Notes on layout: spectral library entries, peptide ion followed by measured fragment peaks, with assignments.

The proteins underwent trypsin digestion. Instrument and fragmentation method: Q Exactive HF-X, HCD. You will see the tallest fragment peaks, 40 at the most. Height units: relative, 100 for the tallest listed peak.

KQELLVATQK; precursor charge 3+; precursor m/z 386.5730
101.07 22.56 (Imm-Q); 120.08 51.09 (b2-H2O++);
129.10 89.20 (y1-H2O); 130.09 27.16 (y1-NH3);
136.08 22.66; 143.12 73.33;
147.11 60.46 (y1); 171.11 34.37;
173.13 35.20; 175.12 49.71;
187.15 21.84; 197.17 20.76;
201.13 33.45; 240.14 34.94 (b2-NH3);
244.17 49.28; 256.10 84.94;
257.16 29.57 (b2); 258.15 35.29 (y2-NH3);
262.15 30.78; 274.11 46.90;
275.17 21.70 (y2); 300.93 21.55;
364.23 20.22; 368.20 21.57 (b3-H2O);
376.22 48.13 (y3); 377.18 23.81;
402.25 23.92; 429.26 35.46 (y4-H2O);
447.26 100.00 (y4); 451.27 37.53 (y8++);
452.27 49.97; 455.27 32.50;
474.31 25.00; 499.29 73.91 (b4);
546.33 58.74 (y5); 589.34 28.48;
599.36 26.71; 602.30 32.04;
612.38 74.83 (b5); 672.36 21.54
Est. probability: 99%

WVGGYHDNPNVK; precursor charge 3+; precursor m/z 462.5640
110.07 31.05 (Imm-H); 129.10 80.08 (y1-H2O);
130.07 24.90; 130.09 35.03 (y1-NH3);
132.08 34.06; 136.08 33.79 (Imm-Y);
147.11 66.31 (y1); 159.09 77.05 (Imm-W);
167.12 30.22; 170.06 100.00;
183.12 31.74; 186.13 18.96;
187.09 14.50; 201.13 35.77;
212.11 15.37 (int NP); 213.14 13.17;
229.12 35.64; 232.14 18.53;
241.14 41.16; 246.18 14.00 (y2);
258.16 56.40 (a2); 278.16 31.79;
345.22 29.88; 412.21 35.08 (y7++);
456.89 16.14 (prec-NH3+++); 457.28 19.89 (y4);
473.31 13.10; 508.21 14.00;
522.26 12.76 (y9++); 550.77 59.28 (y10++);
571.33 13.72 (y5); 600.30 34.03 (y11++);
686.36 20.76 (y6); 694.32 28.61;
695.32 53.17; 731.41 12.36;
792.33 13.45; 809.34 25.22;
810.35 69.53; 823.42 12.85 (y7)
Est. probability: 99%

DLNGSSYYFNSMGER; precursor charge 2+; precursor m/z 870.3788
120.08 6.25 (Imm-F); 172.07 5.85;
175.12 5.85 (y1); 201.13 26.25 (a2);
229.12 12.77 (b2); 244.10 11.90;
270.11 6.98; 309.19 8.26;
331.13 7.61; 334.14 5.78;
361.19 8.62 (y3); 400.19 7.56 (b4);
402.17 20.01; 439.20 6.79;
440.18 16.80; 457.21 32.96;
488.19 5.42; 515.20 6.68;
516.18 7.53; 533.21 27.81;
537.21 13.51; 579.26 10.47 (y5);
604.32 11.77; 608.24 9.06;
625.27 6.34; 648.36 21.39;
693.31 18.88 (y6); 763.39 23.72;
840.38 29.25 (y7); 852.40 6.12;
910.46 14.53; 1003.44 34.23 (y8);
1011.51 24.39; 1110.59 6.84;
1166.51 19.09 (y9); 1189.63 6.76;
1207.64 100.00; 1253.54 23.07 (y10);
1340.57 9.22 (y11); 1397.60 13.62 (y12)
Est. probability: 99%

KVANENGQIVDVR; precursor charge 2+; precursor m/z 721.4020
101.11 4.06 (a1); 129.10 45.29;
155.12 4.08; 175.12 13.80 (y1);
183.15 5.52; 228.17 7.34 (b2);
274.19 100.00 (y2); 284.18 7.29;
299.21 5.26 (b3); 300.93 3.96;
355.21 4.60; 368.24 3.95;
389.22 9.89 (y3); 396.23 4.79 (b4-NH3);
409.23 3.03; 438.28 3.61;
485.28 11.48; 488.29 7.00 (y4);
525.27 3.57 (b5-NH3); 542.30 3.82 (b5);
575.34 9.38; 593.35 3.18;
601.37 5.35 (y5); 657.36 2.87 (y12++);
703.43 3.63; 704.36 3.66;
712.40 3.36 (prec-H2O++); 712.89 21.26 (prec-NH3++);
783.37 9.23; 786.46 9.81 (y7);
841.43 2.72 (b8); 900.50 14.48 (y8);
954.52 2.90 (b9); 1029.54 8.82 (y9);
1053.56 4.30; 1143.59 12.30 (y10);
1151.58 3.35 (b11-NH3); 1168.61 28.29 (b11);
1214.63 34.21 (y11); 1313.70 7.97 (y12)
Est. probability: 99%